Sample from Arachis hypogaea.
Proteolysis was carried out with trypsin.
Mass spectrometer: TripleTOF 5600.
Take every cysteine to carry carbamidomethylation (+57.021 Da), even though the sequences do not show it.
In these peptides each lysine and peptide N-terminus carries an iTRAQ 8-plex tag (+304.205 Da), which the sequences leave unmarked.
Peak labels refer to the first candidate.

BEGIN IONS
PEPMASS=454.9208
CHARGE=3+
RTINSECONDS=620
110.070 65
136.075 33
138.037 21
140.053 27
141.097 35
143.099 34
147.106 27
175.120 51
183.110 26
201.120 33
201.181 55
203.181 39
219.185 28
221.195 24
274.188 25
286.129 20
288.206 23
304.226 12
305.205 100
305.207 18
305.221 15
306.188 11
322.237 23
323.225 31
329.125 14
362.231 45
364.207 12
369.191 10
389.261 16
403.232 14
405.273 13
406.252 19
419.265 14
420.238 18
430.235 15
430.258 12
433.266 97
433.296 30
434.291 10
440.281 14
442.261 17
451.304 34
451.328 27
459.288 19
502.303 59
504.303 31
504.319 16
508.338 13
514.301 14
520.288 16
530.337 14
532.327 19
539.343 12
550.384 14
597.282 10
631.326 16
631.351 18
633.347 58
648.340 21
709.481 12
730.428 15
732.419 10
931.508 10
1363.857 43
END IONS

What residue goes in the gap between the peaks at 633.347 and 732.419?
The gap is 99.072, which matches valine (V), residue mass 99.068.

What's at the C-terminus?
R (arginine).

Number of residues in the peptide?
Residues: 9.

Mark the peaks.
433.266 = b1, 502.303 = y4, 633.347 = b3, 175.120 = y1, 504.303 = b2, 274.188 = y2, 631.351 = y5, 430.235 = y7++, 403.232 = y3, 405.273 = a1, 732.419 = b4

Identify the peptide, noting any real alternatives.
{"QAEVEVEVR": "99%"}

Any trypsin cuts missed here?
None were missed.

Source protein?
glycine--tRNA ligase (Ahy_B09g095380, A0A444XDP1), residues 446 to 454 (not unique: other genes encoding it, 1).